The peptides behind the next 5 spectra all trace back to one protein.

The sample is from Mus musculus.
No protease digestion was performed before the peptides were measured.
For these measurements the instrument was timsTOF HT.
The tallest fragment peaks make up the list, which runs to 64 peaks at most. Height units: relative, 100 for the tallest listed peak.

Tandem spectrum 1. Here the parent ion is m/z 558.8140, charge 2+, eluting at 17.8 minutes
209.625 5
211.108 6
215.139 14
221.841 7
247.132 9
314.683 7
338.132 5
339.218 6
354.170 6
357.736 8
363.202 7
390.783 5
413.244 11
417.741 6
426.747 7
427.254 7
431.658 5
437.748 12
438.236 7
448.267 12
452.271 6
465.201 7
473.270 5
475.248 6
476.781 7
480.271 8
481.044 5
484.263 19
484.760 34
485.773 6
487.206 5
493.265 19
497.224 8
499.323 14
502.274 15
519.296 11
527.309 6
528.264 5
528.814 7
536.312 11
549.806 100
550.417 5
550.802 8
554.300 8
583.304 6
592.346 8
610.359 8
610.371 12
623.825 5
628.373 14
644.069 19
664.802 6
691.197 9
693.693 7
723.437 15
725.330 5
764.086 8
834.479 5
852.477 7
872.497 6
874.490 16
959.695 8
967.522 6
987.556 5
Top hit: EIKKELEDL (prob. 0.99)
Peak annotations:
549.806 precursor-H2O(2+)
493.265 b8(2+)
484.263 b8-H2O(2+)
874.490 y7
723.437 b6-H2O
628.373 b5
215.139 a2
499.323 b4
437.748 y7(2+)
247.132 y2
610.359 b5-H2O
314.683 b5(2+)
426.747 b7-H2O(2+)
852.477 b7-H2O
967.522 b8-H2O
485.773 y8-NH3(2+)
487.206 int ELED
987.556 y8

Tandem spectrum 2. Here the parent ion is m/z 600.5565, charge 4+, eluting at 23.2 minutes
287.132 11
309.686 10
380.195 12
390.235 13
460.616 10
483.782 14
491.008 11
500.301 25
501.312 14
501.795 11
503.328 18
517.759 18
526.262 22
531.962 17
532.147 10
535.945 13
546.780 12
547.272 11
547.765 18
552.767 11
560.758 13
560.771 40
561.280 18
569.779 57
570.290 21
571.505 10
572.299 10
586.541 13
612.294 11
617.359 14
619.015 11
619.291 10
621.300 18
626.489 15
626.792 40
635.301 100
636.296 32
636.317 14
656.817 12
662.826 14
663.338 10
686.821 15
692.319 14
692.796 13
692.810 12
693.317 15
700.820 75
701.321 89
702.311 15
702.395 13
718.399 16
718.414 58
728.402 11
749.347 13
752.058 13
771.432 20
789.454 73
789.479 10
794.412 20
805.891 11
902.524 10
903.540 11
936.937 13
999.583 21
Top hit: KENVDNLHTSMMPLATNLKDK (prob. 0.99)
Peak annotations:
635.301 b11(2+)
701.321 b12(2+)+i
700.820 b12(2+)
789.454 y7
718.414 y6
569.779 b10(2+)
560.771 b10-H2O(2+)
626.792 b11-NH3(2+)
500.301 y9(2+)
526.262 b9(2+)
999.583 y9
771.432 y7-H2O
503.328 y4
561.280 b15(3+)
617.359 y5
390.235 y3
749.347 b13(2+)
380.195 b10(3+)
805.891 b14(2+)
902.524 y8

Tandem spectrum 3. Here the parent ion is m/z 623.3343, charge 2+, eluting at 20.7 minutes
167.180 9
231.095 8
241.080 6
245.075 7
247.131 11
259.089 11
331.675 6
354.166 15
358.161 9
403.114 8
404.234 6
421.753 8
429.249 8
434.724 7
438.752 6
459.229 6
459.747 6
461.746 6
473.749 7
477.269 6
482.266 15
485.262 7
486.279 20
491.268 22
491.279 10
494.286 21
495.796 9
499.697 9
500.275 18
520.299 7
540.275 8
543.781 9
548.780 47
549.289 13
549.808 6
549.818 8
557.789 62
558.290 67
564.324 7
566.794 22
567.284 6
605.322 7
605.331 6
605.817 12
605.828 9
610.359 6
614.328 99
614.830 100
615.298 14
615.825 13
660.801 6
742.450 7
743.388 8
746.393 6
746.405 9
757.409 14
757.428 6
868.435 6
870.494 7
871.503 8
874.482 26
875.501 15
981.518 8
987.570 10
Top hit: EEIKKELEDL (prob. 0.99)
Peak annotations:
614.830 precursor-NH3(2+)
614.328 precursor-H2O(2+)
558.290 b9(2+)+i
557.789 b9(2+)
548.780 b9-H2O(2+)
874.482 y7
491.268 b8-H2O(2+)
494.286 y8(2+)
500.275 b4
482.266 b4-H2O
354.166 b3-H2O
757.409 b6
247.131 y2
259.089 b2
987.570 y8
358.161 y3-H2O
231.095 a2
981.518 b8-H2O
871.503 b7+i
870.494 b7
245.075 int ED
549.808 y9-H2O(2+)
746.393 y6
610.359 b5-H2O
241.080 b2-H2O

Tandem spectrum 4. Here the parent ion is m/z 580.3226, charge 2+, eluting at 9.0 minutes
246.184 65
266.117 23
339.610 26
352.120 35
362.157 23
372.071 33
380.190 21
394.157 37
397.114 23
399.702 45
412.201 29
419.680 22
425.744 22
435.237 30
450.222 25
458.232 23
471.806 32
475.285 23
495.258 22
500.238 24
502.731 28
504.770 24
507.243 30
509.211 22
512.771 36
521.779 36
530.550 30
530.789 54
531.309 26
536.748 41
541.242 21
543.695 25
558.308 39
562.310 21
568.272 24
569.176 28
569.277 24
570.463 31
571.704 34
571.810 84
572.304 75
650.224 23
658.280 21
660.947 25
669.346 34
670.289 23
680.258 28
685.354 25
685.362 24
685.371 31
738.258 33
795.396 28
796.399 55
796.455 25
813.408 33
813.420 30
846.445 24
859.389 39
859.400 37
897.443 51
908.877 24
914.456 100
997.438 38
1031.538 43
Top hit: KNAEELQTKV (prob. 0.98)
Peak annotations:
914.456 b8
571.810 precursor-NH3(2+)
246.184 y2
897.443 b8-NH3
1031.538 y9
521.779 b9(2+)
512.771 b9-H2O(2+)
813.408 b7
795.396 b7-H2O
685.354 b6
846.445 y7
500.238 int EELQ
475.285 y4

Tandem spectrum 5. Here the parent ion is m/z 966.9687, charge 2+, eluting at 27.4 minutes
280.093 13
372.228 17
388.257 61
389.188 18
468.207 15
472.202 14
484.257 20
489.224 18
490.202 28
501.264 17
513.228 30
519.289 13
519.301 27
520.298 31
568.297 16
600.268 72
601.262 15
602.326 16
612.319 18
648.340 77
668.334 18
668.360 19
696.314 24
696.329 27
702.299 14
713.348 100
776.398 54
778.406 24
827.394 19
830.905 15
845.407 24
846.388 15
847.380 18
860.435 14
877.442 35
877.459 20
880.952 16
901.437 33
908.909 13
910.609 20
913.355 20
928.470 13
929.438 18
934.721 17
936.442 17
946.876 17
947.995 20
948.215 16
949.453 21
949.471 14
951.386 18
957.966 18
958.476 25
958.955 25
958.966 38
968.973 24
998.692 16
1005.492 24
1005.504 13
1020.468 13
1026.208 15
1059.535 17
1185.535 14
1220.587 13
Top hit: DLQDQINTQTQEMKLQ (prob. 0.99)
Peak annotations:
713.348 b6
648.340 y5
600.268 b5
388.257 y3
776.398 y6
877.442 y7
519.301 y4
958.476 precursor-NH3(2+)
696.314 b6-NH3
827.394 b7
389.188 int EMK
957.966 precursor-H2O(2+)
472.202 b4
860.435 y7-NH3
1005.504 y8
1220.587 y10

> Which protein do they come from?
Apolipoprotein A-IV (Apoa4, P06728).

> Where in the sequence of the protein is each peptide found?
EEIKKELEDL (100-109), EIKKELEDL (101-109), DLQDQINTQTQEMKLQ (141-156), KENVDNLHTSMMPLATNLKDK (169-189), KNAEELQTKV (247-256).

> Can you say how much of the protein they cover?
They cover 57 of 395 residues (14%).